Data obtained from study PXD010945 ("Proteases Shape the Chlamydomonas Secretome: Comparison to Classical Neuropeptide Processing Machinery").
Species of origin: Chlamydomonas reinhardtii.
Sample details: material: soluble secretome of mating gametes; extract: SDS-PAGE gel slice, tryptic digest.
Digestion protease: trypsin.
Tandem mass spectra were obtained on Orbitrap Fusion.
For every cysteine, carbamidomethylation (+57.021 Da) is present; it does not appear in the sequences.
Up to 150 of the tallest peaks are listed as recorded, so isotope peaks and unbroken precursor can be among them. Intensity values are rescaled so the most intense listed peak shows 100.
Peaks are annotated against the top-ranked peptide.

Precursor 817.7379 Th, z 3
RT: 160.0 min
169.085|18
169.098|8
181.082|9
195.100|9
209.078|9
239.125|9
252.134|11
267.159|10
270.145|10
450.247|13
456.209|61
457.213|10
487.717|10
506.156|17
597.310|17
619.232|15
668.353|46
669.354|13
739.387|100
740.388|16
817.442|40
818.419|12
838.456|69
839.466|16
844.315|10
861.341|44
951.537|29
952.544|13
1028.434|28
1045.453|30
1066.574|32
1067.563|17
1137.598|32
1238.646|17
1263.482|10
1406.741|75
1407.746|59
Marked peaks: 450.247 is y3 +FQR | 597.310 is y4 +F | 668.353 is y5 +A | 739.387 is y6 +A | 838.456 is y7 +V | 951.537 is y8 +L | 1066.574 is y9 +D | 1137.598 is y10 +A | 1238.646 is y11 +T | 1406.741 is y13 +PA | 506.156 is b4 | 619.232 is b5 +L | 861.341 is b7 +NQ | 1045.453 is b9 +LA | 844.315 is b7-NH3 | 1028.434 is b9-NH3 | 169.098 is AP internal | 252.134 is PAT-H2O internal | 270.145 is PAT internal | 456.209 is PATAD internal | 457.213 is PATAD internal 13C | 669.354 is y5 13C | 740.388 is y6 13C | 839.466 is y7 13C | 952.544 is y8 13C | 1407.746 is y13 13C
Leading candidate: M[+15.9949]QDDLNQLAPATADLVAAFFQR
Match confidence: very strong, 99%
Alternatives: -
PTMs: oxidation on M1; Molecular formula: C107H167N29O35S; Monoisotopic mass: 2450.1900 Da; Explained intensity: 84%; Cleavages seen: 13 of 21; Species: Chlamydomonas reinhardtii